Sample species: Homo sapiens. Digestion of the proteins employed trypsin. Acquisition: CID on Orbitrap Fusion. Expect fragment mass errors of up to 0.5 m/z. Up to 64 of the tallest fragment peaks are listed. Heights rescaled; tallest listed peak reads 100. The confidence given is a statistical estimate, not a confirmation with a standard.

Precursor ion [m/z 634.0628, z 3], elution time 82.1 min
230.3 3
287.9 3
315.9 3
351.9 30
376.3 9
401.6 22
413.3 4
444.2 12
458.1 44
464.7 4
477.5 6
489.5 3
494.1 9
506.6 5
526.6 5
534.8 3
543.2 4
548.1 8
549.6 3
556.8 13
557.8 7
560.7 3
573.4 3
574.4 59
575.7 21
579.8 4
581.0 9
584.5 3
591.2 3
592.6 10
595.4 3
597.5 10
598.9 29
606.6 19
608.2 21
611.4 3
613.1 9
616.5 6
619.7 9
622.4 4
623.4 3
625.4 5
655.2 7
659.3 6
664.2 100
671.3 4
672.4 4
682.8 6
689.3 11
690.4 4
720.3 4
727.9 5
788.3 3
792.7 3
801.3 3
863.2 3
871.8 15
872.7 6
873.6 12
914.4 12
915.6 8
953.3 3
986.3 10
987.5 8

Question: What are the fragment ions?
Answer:
y1: 376.3
y2: 477.5
y3: 574.4
y4: 689.3
y5: 788.3
y7: 986.3
y7++: 494.1
b2++: 351.9
b3++: 401.6
b4: 914.4
b4++: 458.1
b6++: 556.8
b7++: 606.6
b8++: 664.2
b7-H2O++: 597.5
y4 M+1: 690.4

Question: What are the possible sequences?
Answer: [TMT6plex]-K[TMT6plex]DVLPTVDPTK[TMT6plex] - near certain, 99%

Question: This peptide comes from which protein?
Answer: Protein FAM177A1 (FAM177A1, Q8N128), residues 82 to 92.

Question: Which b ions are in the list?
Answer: b2, b3, b4, b6, b7 and b8.

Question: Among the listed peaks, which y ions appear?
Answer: y1, y2, y3, y4, y5 and y7.

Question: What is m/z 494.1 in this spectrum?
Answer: The ion at m/z 494.1 is y7++, corresponding to the last 7 residues (PTVDPTK), charge 2+.